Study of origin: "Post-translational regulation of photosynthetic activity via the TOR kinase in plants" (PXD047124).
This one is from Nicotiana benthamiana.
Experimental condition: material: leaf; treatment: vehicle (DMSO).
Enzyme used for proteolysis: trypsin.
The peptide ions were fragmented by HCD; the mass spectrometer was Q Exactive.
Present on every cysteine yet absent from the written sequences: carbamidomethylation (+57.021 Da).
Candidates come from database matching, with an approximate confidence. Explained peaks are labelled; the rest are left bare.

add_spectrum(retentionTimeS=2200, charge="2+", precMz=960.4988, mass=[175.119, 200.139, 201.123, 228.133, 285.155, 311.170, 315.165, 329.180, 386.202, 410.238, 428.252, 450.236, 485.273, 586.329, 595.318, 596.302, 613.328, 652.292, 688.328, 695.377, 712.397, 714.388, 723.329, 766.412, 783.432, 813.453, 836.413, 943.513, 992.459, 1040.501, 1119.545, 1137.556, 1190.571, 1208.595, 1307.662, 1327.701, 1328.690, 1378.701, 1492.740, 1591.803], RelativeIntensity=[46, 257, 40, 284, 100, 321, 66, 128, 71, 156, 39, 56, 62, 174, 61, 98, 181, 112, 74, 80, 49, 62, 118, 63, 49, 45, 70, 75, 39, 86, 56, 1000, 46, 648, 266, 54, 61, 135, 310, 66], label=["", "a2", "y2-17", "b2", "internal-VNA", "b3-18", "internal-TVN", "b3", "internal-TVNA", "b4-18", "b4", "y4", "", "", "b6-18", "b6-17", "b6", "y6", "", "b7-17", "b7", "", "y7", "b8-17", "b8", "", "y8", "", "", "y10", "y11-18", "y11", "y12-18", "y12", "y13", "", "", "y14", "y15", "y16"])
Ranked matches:
1. NITVNAVAPGFIASDMTAK (very strong)
Modifications: none
Theoretical neutral mass: 1918.9822 Da
Share of listed intensity explained: 88%
Backbone bonds with an ion: 12 of 18